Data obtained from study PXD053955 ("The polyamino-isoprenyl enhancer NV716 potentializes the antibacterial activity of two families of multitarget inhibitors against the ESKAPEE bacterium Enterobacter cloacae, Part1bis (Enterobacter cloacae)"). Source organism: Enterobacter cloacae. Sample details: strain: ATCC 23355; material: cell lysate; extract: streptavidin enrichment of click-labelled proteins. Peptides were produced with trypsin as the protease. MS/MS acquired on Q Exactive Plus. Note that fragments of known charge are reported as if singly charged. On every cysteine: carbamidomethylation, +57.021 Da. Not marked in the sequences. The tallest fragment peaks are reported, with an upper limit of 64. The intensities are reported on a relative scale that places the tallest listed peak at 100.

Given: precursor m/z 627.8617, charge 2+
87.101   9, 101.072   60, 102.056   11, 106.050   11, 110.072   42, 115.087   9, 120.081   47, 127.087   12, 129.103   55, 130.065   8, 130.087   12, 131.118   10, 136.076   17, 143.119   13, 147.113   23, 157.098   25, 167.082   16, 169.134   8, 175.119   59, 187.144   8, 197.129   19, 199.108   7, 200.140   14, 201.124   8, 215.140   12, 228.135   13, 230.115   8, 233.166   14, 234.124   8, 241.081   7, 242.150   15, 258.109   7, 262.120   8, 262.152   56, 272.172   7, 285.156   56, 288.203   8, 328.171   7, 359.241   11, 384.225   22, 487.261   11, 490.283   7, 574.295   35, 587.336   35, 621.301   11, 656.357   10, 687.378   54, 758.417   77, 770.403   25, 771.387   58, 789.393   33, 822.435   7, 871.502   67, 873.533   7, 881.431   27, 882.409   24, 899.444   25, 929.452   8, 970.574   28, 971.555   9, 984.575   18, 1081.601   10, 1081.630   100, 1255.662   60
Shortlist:
* GVQVLALSNTPR	99%
Chemical formula: C54H95N17O17; Cleavages seen: 9 of 11; From protein: MurR/RpiR family transcriptional regulator (HWQ14_09795, A0A7H8UDQ7); Taxon: Enterobacter cloacae; Measured neutral mass: 1253.709 Da
Peak annotations: y7 = 758.417, y8 = 871.502, imm Q = 101.072, y1 = 175.119, b3 = 285.156, a2 = 129.103, y6 = 687.378, y5 = 574.295, y9 = 970.574, b2 = 157.098, b4 = 384.225, y4 = 487.261, y10-NH3 = 1081.601, y2 = 272.172